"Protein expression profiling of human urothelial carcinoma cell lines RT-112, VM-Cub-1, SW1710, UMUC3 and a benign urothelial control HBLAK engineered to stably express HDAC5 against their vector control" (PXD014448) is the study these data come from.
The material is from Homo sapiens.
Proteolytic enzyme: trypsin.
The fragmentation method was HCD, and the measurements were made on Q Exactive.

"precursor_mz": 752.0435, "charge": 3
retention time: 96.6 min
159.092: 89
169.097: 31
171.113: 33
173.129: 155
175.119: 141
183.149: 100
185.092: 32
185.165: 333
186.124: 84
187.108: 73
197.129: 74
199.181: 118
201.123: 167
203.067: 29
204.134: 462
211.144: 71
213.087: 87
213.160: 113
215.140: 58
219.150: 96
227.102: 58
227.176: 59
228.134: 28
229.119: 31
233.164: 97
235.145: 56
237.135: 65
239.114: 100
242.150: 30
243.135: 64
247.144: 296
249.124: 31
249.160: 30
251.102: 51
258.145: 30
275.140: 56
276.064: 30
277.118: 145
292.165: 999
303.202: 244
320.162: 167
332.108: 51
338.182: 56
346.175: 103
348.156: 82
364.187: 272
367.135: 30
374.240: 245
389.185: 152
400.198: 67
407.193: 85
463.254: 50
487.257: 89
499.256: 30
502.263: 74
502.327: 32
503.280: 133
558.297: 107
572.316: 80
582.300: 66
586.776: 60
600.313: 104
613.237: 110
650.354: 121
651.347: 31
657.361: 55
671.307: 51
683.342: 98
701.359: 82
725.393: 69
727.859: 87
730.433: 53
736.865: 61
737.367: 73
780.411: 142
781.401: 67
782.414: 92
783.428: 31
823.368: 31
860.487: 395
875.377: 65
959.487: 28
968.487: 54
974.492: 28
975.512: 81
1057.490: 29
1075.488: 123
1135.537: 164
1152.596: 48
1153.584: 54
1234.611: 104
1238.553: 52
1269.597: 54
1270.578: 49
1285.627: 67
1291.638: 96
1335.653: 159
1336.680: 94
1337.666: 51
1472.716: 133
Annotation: y2 +GK at 204.134, y3 +V at 303.202, y4 +A at 374.240, y5 +E at 503.280, y6 +F at 650.354, y8 +PL at 860.487, y9 +D at 975.512, y10 +C[Carbamidomethyl] at 1135.537, y11 +V at 1234.611, y12 +T at 1335.653, y13 +H at 1472.716, y13^2+ at 736.865, b2 +[Carbamidomethyl]-VY at 320.162, b3 +S at 407.193, b5 +IY at 683.342, b6 +V at 782.414, y2-H2O at 186.124, y2-NH3 at 187.108, y13-H2O^2+ at 727.859, y17-NH3^2+ at 959.487, b3-H2O at 389.185, b4-H2O at 502.263, a2 at 292.165, internal-AV at 171.113, internal-SI-CO at 173.129, internal-PL-CO at 183.149, internal-DP-CO at 185.092, internal-SI at 201.123, internal-PL at 211.144, internal-DP at 213.087, internal-AVG at 228.134, internal-VH at 237.135, internal-HT at 239.114, internal-FE-CO at 249.124, internal-YS at 251.102, internal-C[Carbamidomethyl]D at 276.064, internal-FE at 277.118, internal-VHT at 338.182, internal-YSI-H2O at 346.175, internal-FEA at 348.156, internal-YSI at 364.187, internal-YVH at 400.198, internal-SIYV at 463.254, internal-PLFE at 487.257, internal-PLFEAV at 657.361, y13^2+ isotope at 737.367
Likeliest peptide: [Carbamidomethyl]-VYSIYVHTVC[Carbamidomethyl]DPLFEAVGK [fair, 70%]